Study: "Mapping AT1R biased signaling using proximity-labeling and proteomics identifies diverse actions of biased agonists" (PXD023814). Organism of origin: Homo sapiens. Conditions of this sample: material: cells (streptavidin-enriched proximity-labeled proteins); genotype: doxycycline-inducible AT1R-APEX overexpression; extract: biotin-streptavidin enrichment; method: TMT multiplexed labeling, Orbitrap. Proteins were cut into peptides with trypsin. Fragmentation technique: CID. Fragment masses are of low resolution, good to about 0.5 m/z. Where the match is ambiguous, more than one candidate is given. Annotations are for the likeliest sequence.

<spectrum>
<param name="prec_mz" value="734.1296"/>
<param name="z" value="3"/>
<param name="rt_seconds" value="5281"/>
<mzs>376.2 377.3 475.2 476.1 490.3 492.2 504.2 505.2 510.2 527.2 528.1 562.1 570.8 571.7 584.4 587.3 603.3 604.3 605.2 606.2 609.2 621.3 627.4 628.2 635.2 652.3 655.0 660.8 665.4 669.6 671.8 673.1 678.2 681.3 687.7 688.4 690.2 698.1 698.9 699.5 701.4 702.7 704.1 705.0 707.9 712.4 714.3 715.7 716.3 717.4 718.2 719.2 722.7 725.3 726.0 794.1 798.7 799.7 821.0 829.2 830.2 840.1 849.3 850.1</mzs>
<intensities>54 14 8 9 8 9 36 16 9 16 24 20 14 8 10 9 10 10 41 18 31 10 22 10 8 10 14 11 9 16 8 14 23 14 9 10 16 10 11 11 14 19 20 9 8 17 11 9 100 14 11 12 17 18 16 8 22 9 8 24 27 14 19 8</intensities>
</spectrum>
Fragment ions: y1 376.2 | y1 iso1 377.3 | y2 504.2 | y2 iso1 505.2 | b8^2 570.8 | y8^2 or y3-18 587.3 | y3 605.2 | y3 iso1 606.2 | b9^2 627.4 | y4-17 701.4 | b4 716.3 | b4 iso1 717.4
Sequences that fit:
1) [TMT6plex]-IIPYIPTLITQLTQK[TMT6plex] - firm
Mods: a TMT 6/10/11-plex tag on the N-terminus and a TMT 6/10/11-plex tag on K15 | Formula: C99[13C]8H180N20[15N]2O26 | Precursor error: +1.0 ppm | Matched intensity: 34% | Protein match: Exportin-2 (CSE1L, P55060) | Organism: Homo sapiens | Precursor neutral mass: 2199.367 Da | Peptide ends: one end was not made by the enzyme | Order not shown by the fragments: I1-Y4, I5-L8, T10-L12